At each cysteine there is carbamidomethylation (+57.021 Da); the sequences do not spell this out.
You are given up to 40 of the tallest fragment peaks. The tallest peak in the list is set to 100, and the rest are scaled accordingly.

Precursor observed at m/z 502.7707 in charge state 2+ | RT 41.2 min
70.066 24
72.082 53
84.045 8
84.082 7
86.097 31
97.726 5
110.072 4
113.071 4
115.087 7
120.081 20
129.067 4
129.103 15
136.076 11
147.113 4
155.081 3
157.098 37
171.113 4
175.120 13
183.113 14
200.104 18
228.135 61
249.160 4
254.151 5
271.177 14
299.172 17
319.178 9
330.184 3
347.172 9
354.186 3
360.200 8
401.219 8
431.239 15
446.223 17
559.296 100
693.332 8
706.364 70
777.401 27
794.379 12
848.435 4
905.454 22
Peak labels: Imm-V = 72.082, Imm-Q-NH3 = 84.045, Imm-F = 120.081, internal-GA = 129.067, a2 = 129.103, b2 = 157.098, y1 = 175.120, internal-GAA = 200.104, b3 = 228.135, a4 = 271.177, b4 = 299.172, internal-GAAF = 347.172, y3 = 360.200, y4 = 431.239, y6 = 559.296, y7 = 706.364, y8 = 777.401, y9 = 848.435, y10 = 905.454
Matches:
1. VGAAFGAAGQR 0.99
Modifications: none; Formula: C43H69N15O13; Calculated mass: 1003.5199 Da; Precursor mass error: +6.9 ppm; Intensity explained: 73%; Neutral mass: 1003.527 Da; Cleavage: one end was not made by the enzyme; Residues the ladder does not order: G6-A7, G9-Q10

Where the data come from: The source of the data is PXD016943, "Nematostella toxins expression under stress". Species sampled: Nematostella vectensis. Experimental condition: material: whole polyps (3 females pooled); strain: North Carolina population; treatment: control (20 °C, normal conditions). Digestion: trypsin. Instrument: Q Exactive, HCD.